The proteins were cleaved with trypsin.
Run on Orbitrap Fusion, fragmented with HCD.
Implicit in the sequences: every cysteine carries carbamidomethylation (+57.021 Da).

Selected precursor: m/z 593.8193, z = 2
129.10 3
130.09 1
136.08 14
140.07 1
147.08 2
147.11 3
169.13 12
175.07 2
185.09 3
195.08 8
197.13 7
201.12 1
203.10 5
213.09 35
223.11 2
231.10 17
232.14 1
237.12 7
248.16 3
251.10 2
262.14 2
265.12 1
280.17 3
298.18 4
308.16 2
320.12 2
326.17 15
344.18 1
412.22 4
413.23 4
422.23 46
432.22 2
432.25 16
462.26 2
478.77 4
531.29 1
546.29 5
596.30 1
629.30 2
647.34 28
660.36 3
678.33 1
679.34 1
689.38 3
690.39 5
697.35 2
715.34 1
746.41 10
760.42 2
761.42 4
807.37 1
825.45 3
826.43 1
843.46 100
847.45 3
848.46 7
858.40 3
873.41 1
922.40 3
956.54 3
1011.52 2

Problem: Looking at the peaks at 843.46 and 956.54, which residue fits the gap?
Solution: The gap equals 113.08 and corresponds to leucine or isoleucine (L/I), which has a residue mass of 113.08.

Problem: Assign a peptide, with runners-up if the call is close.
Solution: {"ETIPVTNPSTK": "very strong"}

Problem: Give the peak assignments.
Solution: 147.11 -> y_1; 248.16 -> y_2; 432.25 -> y_4; 546.29 -> y_5; 647.34 -> y_6; 746.41 -> y_7; 843.46 -> y_8; 422.23 -> y_8(2+); 956.54 -> y_9; 478.77 -> y_9(2+); 231.10 -> b_2; 344.18 -> b_3; 129.10 -> y_1-H2O; 130.09 -> y_1-NH3; 825.45 -> y_8-H2O; 826.43 -> y_8-NH3; 413.23 -> y_8-H2O(2+); 213.09 -> b_2-H2O; 326.17 -> b_3-H2O; 203.10 -> a_2; 169.13 -> int PV-CO; 185.09 -> int PS; 197.13 -> int PV; 201.12 -> int VT; 280.17 -> int PVT-H2O; 298.18 -> int PVT; 412.22 -> int PVTN; 596.30 -> int PVTNPS
Apparently also in the isolation window: SSYSAGAVTVDK [z=2] - 175.07 -> b_2; 262.14 -> y_2; 462.26 -> y_4; 689.38 -> y_7; 760.42 -> y_8; 847.45 -> y_9